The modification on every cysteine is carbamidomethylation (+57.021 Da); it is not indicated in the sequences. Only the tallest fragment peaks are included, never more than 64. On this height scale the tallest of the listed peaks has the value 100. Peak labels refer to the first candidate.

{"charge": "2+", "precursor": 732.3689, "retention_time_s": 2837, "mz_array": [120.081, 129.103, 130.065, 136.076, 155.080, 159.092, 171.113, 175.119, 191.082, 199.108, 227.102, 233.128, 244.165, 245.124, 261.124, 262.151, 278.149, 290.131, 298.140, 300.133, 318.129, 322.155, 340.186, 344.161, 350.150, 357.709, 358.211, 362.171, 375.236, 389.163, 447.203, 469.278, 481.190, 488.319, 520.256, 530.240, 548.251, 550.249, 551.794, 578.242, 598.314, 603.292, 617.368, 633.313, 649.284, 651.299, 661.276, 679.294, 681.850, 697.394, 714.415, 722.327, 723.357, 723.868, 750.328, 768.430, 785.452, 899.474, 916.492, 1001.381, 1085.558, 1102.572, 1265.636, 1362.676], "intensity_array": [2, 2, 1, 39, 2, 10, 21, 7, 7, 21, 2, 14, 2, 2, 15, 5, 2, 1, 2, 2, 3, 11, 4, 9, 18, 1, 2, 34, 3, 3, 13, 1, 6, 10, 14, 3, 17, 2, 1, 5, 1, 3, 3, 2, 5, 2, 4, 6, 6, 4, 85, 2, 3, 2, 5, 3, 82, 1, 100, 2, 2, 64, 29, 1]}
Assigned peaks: {"136.08": "imm Y", "159.09": "imm W", "171.11": "a2", "175.12": "y1", "199.11": "b2", "227.10": "PE internal", "233.13": "PY-CO internal", "245.12": "y2-NH3", "261.12": "PY internal", "262.15": "y2", "290.13": "WM-CO internal", "298.14": "APE internal", "318.13": "WM internal", "322.16": "YW-CO internal", "340.19": "PEL internal", "344.16": "b3-H2O", "350.15": "YW internal", "357.71": "y6++", "358.21": "y3-NH3", "362.17": "b3", "375.24": "y3", "389.16": "WMA internal", "447.20": "PYW internal", "481.19": "YWM internal", "488.32": "y4", "520.26": "a4", "530.24": "b4-H2O", "548.25": "b4", "551.79": "y9++", "578.24": "PYWM internal", "617.37": "y5", "649.28": "PYWMA internal", "651.30": "a5", "661.28": "b5-H2O", "679.29": "b5", "681.85": "y11++", "697.39": "y6-NH3", "714.42": "y6", "750.33": "b6", "768.43": "y7-NH3", "785.45": "y7", "899.47": "y8-NH3", "916.49": "y8", "1102.57": "y9", "1265.64": "y10"}
Peptide matches:
1) TPYWMAPELISR: very high
Calculated monoisotopic mass: 1462.7279 Da | Protein match: Serine/threonine-protein kinase PAK 4 (PAK4, O96013) | Precursor neutral mass: 1462.723 Da | Order not fixed by the main ion series: none

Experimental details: This sample is of Homo sapiens origin. How were the ions fragmented? By HCD.